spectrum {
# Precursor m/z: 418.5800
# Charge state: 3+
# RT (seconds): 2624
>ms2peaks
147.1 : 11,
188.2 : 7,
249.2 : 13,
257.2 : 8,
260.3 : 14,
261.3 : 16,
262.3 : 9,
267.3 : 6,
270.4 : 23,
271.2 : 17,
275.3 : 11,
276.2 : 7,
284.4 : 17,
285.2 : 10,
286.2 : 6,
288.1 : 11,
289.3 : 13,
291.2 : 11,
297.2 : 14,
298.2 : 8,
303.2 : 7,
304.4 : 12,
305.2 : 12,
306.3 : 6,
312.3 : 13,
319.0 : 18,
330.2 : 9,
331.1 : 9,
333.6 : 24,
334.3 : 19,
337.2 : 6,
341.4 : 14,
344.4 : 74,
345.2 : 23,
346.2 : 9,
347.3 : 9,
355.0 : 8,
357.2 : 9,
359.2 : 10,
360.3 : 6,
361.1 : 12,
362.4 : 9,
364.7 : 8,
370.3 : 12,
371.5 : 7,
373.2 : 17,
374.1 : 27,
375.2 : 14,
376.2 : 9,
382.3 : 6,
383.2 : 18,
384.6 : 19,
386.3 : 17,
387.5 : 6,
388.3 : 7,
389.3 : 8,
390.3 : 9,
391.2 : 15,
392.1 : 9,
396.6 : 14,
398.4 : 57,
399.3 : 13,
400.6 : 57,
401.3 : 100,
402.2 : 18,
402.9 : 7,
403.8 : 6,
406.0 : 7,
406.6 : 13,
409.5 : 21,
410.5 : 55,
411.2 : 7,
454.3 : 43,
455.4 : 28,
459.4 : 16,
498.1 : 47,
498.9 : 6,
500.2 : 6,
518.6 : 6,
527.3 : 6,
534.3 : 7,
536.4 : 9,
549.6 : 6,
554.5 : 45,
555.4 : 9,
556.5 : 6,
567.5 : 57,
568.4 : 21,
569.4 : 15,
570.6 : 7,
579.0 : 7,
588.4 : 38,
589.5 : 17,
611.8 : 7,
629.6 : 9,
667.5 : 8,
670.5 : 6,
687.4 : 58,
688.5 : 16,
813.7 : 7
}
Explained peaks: 147.1 is y1, 260.3 is y2, 459.4 is y4, 588.4 is y5, 687.4 is y6, 344.4 is y6 2+, 400.6 is y7 2+, 383.2 is b3, 454.3 is b4, 567.5 is b5, 284.4 is b5 2+, 398.4 is b7 2+, 498.1 is b9 2+, 554.5 is b10 2+, 568.4 is b5 M+1, 589.5 is y5 M+1, 688.5 is y6 M+1
Proposed sequence: RPEAIVEQAIK
Probability: 98%
Mods: none
Calculated mass: 1252.7139 Da
Precursor mass error: +3.4 ppm
Matched intensity: 37%
Bonds covered: 7 of 10
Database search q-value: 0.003
Protein: Large ribosomal subunit protein uL13 (rplM, A0A4Q0SVR0)
Location: 98-108
Residues the ladder does not order: R1-E3, Q8-A9

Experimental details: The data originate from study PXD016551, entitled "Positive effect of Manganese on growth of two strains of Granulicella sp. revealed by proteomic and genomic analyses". This sample is of Granulicella sp. origin. The sample: strain: WH15; genome: CP042596; material: cells (cytosolic protein extract); time: day 4 of growth; medium: PSYL5 medium. Enzyme used for proteolysis: trypsin. Data were collected with CID fragmentation on LTQ Orbitrap Velos. Fragment masses are of low resolution, good to about 0.5 m/z.